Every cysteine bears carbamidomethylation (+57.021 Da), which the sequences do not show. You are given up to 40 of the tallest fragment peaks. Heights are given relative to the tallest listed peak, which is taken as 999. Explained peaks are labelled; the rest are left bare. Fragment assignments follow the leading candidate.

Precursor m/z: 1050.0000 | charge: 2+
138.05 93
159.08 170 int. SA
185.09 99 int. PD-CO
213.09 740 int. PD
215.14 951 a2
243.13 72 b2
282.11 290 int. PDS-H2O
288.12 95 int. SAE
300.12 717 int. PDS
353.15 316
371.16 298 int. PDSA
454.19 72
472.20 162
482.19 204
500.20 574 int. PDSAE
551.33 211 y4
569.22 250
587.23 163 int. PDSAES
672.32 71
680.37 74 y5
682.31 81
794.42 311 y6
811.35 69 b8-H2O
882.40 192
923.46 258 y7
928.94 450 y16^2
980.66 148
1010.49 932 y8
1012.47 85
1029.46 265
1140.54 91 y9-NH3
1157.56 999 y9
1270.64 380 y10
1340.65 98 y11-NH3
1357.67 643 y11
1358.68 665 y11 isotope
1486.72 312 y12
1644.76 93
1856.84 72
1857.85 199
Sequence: EIPDSAESLFSENETFRK
Probability correct: 0.99
Modified residues: none
Elemental formula: C91H139N23O34
Theoretical neutral mass: 2097.9855 Da
Precursor error: -0.0 ppm
Intensity explained: 81%
Observed mass: 2097.985 Da

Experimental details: This one is from Homo sapiens. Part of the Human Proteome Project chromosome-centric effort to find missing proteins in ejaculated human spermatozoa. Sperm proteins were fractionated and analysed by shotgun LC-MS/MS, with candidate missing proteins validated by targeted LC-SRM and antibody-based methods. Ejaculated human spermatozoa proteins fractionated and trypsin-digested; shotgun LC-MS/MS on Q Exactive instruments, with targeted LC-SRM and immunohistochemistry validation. Sample details: material: ejaculated spermatozoa. For digestion, trypsin was used. The technique used to fragment the peptides was HCD.